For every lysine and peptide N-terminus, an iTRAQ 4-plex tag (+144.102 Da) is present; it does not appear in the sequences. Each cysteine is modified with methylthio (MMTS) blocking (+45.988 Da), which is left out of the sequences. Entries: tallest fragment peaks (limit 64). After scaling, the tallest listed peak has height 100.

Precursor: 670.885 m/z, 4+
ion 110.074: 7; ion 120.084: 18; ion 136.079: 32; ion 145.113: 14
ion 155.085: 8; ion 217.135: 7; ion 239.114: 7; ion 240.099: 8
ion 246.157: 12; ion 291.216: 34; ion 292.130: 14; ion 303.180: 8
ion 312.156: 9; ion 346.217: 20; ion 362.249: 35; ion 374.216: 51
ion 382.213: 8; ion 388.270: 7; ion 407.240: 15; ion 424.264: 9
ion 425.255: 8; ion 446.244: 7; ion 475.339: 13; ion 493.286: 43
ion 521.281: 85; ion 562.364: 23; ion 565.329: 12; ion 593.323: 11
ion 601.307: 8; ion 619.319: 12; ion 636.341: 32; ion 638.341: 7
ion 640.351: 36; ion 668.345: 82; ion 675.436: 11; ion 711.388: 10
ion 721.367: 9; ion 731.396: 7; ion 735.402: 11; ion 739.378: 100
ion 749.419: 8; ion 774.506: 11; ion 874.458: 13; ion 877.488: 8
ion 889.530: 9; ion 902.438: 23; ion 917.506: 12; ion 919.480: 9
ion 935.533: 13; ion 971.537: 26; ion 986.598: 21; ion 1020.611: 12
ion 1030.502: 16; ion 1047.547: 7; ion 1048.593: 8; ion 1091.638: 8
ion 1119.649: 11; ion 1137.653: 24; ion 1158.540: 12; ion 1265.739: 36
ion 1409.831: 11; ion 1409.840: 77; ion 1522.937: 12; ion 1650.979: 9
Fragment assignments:
291.216	y1 +K
362.249	y2 +A
475.339	y3 +L
562.364	y4 +S
675.436	y5 +L
774.506	y6 +V
889.530	y7 +D
986.598	y8 +P
1409.840	y12
1522.937	y13 +I
1650.979	y14 +Q
246.157	b1 +T
303.180	b2 +G
374.216	b3 +A
521.281	b4 +F
668.345	b5 +F
739.378	b6 +A
902.438	b7 +Y
1030.502	b8 +Q
1158.540	b9 +Q
721.367	b6-H2O
346.217	a3
493.286	a4
640.351	a5
711.388	a6
424.264	PGLR internal
636.341	PGLRPD internal
Best match: TGAFFAYQQIPGLRPDVLSLAK - confident
Elemental formula: C120[13C]6H198N30[15N]2O32
Calculated mass: 2679.4992 Da
Cleavages seen: 18 of 21
Organism: Acidithiobacillus ferrooxidans
Order taken from the database: P11-R14

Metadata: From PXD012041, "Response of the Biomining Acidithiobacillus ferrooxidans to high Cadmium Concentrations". The sample was obtained from Acidithiobacillus ferrooxidans ATCC 53993. Sample details: strain: ATCC 53993; material: cells; itraq mix: control (114), adapted to 100 mM CdSO4 (115), 60 min shock in 75 mM CdSO4 (116). Proteolytic enzyme: trypsin. Acquired on TripleTOF 5600.